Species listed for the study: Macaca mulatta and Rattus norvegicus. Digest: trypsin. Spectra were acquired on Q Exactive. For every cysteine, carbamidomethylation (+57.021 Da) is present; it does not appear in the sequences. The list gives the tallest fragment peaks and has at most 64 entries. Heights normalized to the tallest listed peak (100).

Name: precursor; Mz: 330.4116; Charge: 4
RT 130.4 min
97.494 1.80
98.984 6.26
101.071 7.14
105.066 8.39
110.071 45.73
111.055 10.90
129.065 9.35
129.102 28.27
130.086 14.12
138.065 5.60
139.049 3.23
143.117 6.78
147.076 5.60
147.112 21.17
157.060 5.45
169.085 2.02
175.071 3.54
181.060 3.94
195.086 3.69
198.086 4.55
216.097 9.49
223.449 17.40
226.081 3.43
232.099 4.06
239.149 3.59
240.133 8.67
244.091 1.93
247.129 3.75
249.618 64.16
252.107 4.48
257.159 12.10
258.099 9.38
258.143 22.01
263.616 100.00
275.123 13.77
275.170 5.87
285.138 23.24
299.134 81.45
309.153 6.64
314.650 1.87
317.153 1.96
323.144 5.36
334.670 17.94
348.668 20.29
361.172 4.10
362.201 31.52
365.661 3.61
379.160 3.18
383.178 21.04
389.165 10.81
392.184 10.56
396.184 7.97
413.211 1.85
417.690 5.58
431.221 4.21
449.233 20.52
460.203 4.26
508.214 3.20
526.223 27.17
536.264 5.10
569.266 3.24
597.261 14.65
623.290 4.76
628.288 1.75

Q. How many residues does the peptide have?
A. The peptide has 13 residues.

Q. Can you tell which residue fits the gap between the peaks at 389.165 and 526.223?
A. A difference of 137.058 is observed; it matches histidine (H), residue mass 137.059.

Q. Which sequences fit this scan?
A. HHGGHAVSSSSQK (confidence 99%)

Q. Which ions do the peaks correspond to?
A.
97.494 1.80 n/a
98.984 6.26 n/a
101.071 7.14 imm Q
105.066 8.39 n/a
110.071 45.73 imm H
111.055 10.90 n/a
129.065 9.35 n/a
129.102 28.27 y1-H2O
130.086 14.12 y1-NH3
138.065 5.60 b2++
139.049 3.23 n/a
143.117 6.78 n/a
147.076 5.60 SS-CO internal
147.112 21.17 y1
157.060 5.45 SS-H2O internal
169.085 2.02 n/a
175.071 3.54 SS internal
181.060 3.94 n/a
195.086 3.69 b4++
198.086 4.55 SQ-H2O internal
216.097 9.49 SQ internal
223.449 17.40 n/a
226.081 3.43 n/a
232.099 4.06 n/a
239.149 3.59 n/a
240.133 8.67 n/a
244.091 1.93 n/a
247.129 3.75 a2
249.618 64.16 n/a
252.107 4.48 HGG internal
257.159 12.10 y2-H2O
258.099 9.38 n/a
258.143 22.01 y2-NH3
263.616 100.00 b5++
275.123 13.77 b2
275.170 5.87 y2
285.138 23.24 n/a
299.134 81.45 b6++
309.153 6.64 n/a
314.650 1.87 n/a
317.153 1.96 n/a
323.144 5.36 GGHA internal
334.670 17.94 n/a
348.668 20.29 b7++
361.172 4.10 a4
362.201 31.52 y3
365.661 3.61 n/a
379.160 3.18 n/a
383.178 21.04 b8-H2O++
389.165 10.81 b4
392.184 10.56 b8++
396.184 7.97 n/a
413.211 1.85 n/a
417.690 5.58 n/a
431.221 4.21 y4-H2O
449.233 20.52 y4
460.203 4.26 n/a
508.214 3.20 b5-H2O
526.223 27.17 b5
536.264 5.10 y5
569.266 3.24 a6
597.261 14.65 b6
623.290 4.76 y6
628.288 1.75 n/a

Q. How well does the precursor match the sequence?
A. m/z (calc) = 330.4116; error = -0.1 ppm.

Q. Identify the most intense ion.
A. The peak at m/z 263.616 is b5++: the first 5 residues (HHGGH), charge 2+.

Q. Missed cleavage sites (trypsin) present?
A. It has none.

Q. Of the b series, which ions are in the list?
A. b2, b4, b5, b6, b7 and b8.